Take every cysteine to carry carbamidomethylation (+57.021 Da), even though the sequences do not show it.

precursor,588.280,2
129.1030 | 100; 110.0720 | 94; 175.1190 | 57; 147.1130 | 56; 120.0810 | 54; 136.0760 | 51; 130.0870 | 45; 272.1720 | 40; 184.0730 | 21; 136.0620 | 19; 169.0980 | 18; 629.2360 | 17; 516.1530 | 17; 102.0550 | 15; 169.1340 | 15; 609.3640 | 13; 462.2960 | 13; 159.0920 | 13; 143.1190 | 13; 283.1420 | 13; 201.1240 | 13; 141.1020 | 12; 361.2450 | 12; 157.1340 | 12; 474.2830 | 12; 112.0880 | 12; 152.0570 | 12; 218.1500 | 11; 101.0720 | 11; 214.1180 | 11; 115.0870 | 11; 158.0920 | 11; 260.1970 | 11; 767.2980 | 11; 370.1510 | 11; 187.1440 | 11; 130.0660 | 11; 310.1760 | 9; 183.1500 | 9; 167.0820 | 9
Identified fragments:
147.1130 → y1
260.1970 → y2
361.2450 → y3
462.2960 → y4
609.3640 → y5
214.1180 → b2
129.1030 → y1-H2O
130.0870 → y1-NH3
283.1420 → b3-H3PO4
120.0810 → imm(F)
159.0920 → imm(W)
Proposed peptide: VNS(ph)WFTTIK
Posterior probability: 99%
PTMs: phosphorylation on S3; Theoretical neutral mass: 1174.5424 Da; Explained intensity: 38%; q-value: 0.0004; From protein: CUE domain-containing protein (NCU11427, A7UXH9); Location: 237-245; Species: Neurospora crassa; Order not shown by the fragments: V1-N2, S3-W4

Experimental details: In terms of species, the sample is from Neurospora crassa. Sample details: strain: FGSC 2489; genotype: wild type; medium: Vogel's salts, pre-grown on 2% sucrose; treatment: cellobiose; dose: 0.5%; time: 2 minute; extract: IMAC phosphopeptide enrichment. The enzyme used for digestion was trypsin. Instrument = Q Exactive.